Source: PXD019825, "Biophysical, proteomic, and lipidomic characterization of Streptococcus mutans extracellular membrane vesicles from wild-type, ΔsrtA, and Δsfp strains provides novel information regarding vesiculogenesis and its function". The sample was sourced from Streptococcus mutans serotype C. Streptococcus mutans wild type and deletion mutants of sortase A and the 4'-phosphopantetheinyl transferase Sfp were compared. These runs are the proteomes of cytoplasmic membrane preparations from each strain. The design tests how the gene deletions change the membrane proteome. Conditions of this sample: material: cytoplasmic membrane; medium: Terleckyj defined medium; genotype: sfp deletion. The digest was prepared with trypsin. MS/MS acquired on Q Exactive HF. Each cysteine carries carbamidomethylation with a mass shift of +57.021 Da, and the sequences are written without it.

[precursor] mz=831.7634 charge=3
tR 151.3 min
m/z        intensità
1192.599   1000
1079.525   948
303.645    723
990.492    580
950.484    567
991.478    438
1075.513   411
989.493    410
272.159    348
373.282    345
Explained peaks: b3 (272.159), y3 (373.282), y8 (950.484), y18++ (990.492), b11 (1075.513), y9 (1079.525), y10 (1192.599)
Candidate peptides:
1) SALELGGNDAFLILEDADFELLK (prob. 90%)
PTMs: none; Elemental formula: C113H177N25O38; Monoisotopic mass: 2492.2686 Da; Explained intensity: 73%; Backbone bonds with an ion: 7 of 22; Observed mass: 2492.268 Da